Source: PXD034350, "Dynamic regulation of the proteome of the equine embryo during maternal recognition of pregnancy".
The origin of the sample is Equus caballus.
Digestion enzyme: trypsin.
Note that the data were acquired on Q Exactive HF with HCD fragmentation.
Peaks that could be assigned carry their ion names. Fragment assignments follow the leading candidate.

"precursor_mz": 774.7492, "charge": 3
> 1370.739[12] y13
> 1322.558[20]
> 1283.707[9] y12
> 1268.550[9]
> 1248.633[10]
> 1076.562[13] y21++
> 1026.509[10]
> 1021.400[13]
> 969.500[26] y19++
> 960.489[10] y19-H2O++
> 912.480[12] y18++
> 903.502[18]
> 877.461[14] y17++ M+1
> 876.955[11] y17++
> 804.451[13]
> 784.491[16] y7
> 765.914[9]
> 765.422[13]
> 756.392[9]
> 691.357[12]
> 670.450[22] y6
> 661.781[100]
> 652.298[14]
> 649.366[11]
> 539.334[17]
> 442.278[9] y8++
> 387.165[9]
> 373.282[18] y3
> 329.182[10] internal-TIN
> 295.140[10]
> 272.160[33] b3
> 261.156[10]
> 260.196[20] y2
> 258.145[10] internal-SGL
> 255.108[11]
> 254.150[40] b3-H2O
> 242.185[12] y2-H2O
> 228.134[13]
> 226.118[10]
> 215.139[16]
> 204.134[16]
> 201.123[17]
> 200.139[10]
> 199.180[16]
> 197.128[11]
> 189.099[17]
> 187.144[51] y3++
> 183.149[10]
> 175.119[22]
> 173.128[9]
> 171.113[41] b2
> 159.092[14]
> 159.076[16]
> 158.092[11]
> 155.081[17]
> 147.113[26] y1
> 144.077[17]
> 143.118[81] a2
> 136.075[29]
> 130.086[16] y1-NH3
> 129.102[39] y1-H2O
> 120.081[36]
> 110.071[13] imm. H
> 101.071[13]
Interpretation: AVTINASASHSGLDDVNPTVLLK
Conf.: firm, 99%
Modifications: none
Elemental formula: C100H168N28O35
Theoretical neutral mass: 2321.2227 Da
Error: +1.3 ppm
Bonds covered: 13 of 22
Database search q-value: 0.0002
Protein: Prostaglandin G/H synthase 2 (PTGS2, O19183)
Observed mass: 2321.226 Da
Order not fixed by the main ion series: A1-V2, S7-H10, G12-D15, P18-V20